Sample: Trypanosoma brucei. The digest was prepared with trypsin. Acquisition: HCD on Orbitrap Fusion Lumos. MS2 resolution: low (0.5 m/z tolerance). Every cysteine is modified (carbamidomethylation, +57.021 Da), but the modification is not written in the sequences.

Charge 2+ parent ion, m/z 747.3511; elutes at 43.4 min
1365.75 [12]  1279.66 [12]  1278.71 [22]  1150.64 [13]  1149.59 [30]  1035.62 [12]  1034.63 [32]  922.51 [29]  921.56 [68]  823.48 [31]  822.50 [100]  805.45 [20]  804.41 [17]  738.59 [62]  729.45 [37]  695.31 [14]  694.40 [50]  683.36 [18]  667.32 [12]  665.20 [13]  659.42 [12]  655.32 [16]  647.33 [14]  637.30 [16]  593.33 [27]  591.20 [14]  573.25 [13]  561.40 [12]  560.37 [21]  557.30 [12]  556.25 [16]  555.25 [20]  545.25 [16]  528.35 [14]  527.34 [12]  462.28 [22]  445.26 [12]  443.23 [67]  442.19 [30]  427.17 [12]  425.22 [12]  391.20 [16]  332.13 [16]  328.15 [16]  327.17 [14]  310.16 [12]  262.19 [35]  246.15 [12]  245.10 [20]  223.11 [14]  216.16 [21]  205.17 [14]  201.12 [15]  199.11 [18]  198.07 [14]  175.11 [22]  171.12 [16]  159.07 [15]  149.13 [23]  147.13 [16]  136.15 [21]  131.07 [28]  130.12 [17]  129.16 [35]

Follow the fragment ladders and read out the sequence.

The precursor m/z of 747.3511 at charge 2+ translates to a neutral mass of 1492.688 Da.

y series from the C-terminal end, starting value H2O + H+ (19.018):
y1 175.11: +156.09 = R
y2 262.19: +87.08 = S
y3 391.20: +129.01 = E
y4 462.28: +71.08 = A
y5 593.33: +131.05 = M
y6 694.40: +101.07 = T
y7 822.50: +128.10 = K/Q
y8 921.56: +99.06 = V
y9 1034.63: +113.07 = L/I
y10 1149.59: +114.96 = D
y11 1278.71: +129.12 = E
y12 1365.75: +87.04 = S
Delta (MH+ - last y): 127.94 = K/Q

b series, read from the N-terminus, beginning at a proton (1.007):
b2 216.16: +215.15 = tentatively K/Q + S, or N + T, order unknown
b(n) 573.25: +357.09 = unidentified residues

This spectrum was matched to QSEDLVQTMAESR, which has a computed mass of 1492.683 Da. These steps cannot tell L from I or K from Q.

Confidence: almost certain, 99%
Peak annotations: {"175.11": "y1", "198.07": "b2-H2O", "199.11": "b2-NH3", "216.16": "b2", "262.19": "y2", "327.17": "b3-H2O", "328.15": "b3-NH3", "391.20": "y3", "442.19": "b4-H2O", "443.23": "b4-NH3", "445.26": "y4-NH3", "462.28": "y4", "545.25": "a5", "555.25": "b5-H2O", "573.25": "b5", "593.33": "y5", "655.32": "b6-NH3", "683.36": "y12++", "694.40": "y6", "695.31": "y6 isotope", "738.59": "parent-H2O++", "804.41": "y7-H2O", "805.45": "y7-NH3", "822.50": "y7", "823.48": "y7 isotope", "921.56": "y8", "922.51": "y8 isotope", "1034.63": "y9", "1035.62": "y9 isotope", "1149.59": "y10", "1150.64": "y10 isotope", "1278.71": "y11", "1279.66": "y11 isotope", "1365.75": "y12"}